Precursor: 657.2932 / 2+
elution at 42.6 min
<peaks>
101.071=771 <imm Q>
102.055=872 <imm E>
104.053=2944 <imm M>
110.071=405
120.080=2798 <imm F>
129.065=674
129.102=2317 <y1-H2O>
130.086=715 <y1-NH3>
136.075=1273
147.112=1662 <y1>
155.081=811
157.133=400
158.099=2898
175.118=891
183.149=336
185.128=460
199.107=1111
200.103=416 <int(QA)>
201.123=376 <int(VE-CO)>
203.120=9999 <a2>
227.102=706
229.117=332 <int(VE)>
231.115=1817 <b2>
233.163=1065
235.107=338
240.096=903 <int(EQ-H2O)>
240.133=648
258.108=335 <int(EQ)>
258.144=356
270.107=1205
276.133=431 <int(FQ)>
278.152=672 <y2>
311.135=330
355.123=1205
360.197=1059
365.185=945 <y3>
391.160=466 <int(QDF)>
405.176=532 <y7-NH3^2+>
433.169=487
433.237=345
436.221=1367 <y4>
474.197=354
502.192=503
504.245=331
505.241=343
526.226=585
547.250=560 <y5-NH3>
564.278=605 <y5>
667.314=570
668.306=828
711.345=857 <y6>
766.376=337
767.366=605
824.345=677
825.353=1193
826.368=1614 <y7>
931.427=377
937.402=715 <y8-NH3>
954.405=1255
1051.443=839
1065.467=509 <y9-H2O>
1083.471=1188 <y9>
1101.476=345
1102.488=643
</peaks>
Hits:
1. MVEQDFQASMK [near certain]
Modifications: none; Precursor error: -5.6 ppm; Bond coverage: 8 of 10; From protein: Sec-independent protein translocase protein TatA (tatA, A0A0K2GIN4); Location: 63-73; Taxon: Nitrospira moscoviensis; Neutral mass: 1312.572 Da

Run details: The sample analysed here came from Nitrospira moscoviensis. Recorded for this sample: run type: fraction series; strain: M-1; genome: NZ_CP011801.1; material: cells; medium: NOB mineral salts medium with nitrite; setting: membrane bioreactor, steady state; extract: soluble protein fraction, high pH reversed-phase fractionated; fraction: high pH fraction 3. The proteins had been digested by trypsin. The mass spectrometer was Q Exactive.